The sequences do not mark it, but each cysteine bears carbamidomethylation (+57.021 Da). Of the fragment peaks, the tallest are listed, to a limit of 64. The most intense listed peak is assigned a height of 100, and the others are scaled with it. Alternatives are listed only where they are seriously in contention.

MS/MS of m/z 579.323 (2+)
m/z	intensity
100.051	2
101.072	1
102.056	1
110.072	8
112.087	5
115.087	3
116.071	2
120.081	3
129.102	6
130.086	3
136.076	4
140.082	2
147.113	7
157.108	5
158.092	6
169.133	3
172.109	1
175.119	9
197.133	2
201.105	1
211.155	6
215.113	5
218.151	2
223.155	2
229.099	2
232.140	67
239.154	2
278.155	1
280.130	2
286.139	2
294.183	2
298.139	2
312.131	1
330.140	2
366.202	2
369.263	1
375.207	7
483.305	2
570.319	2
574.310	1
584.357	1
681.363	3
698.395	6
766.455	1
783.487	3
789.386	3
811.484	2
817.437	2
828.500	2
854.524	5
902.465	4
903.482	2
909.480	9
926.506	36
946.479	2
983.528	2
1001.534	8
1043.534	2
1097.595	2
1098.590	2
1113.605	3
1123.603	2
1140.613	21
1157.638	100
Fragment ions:
y1+ +R	175.119
y2+ +G	232.140
y7+	789.386
y8+ +L	902.465
y9+ +V	1001.534
b3+ +RVL	369.263
b4+ +N	483.305
b5+ +T	584.357
b6+ +N	698.395
b7+ +I	811.484
b8+ +D	926.506
b9+ +G	983.528
y1-H2O+	157.108
y1-NH3+	158.092
y2-NH3+	215.113
y3-NH3+	330.140
b6-NH3+	681.363
b8-NH3+	909.480
a7+	783.487
parent-H2O++	570.319
parent+	1157.638
internal IDG	286.139
immonium R-NH3	112.087
What it could be:
1. RVLNTNIDGR: firm, 99%
PTMs: none
Elemental formula: C47H84N18O16
Monoisotopic mass: 1156.6313 Da
Share of listed intensity explained: 69%
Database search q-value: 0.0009
Peptide ends: one end was not made by the enzyme
Order not fixed by the main ion series: none

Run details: The material is from Rattus norvegicus. The sample: material: primary hippocampal neurons, immunoprecipitate; time: 10 days in vitro. The enzyme used for digestion was trypsin. The mass spectrometer used for acquisition was Q Exactive HF-X. Fragment m/z values are singly charged equivalents where a charge could be assigned, and as recorded otherwise.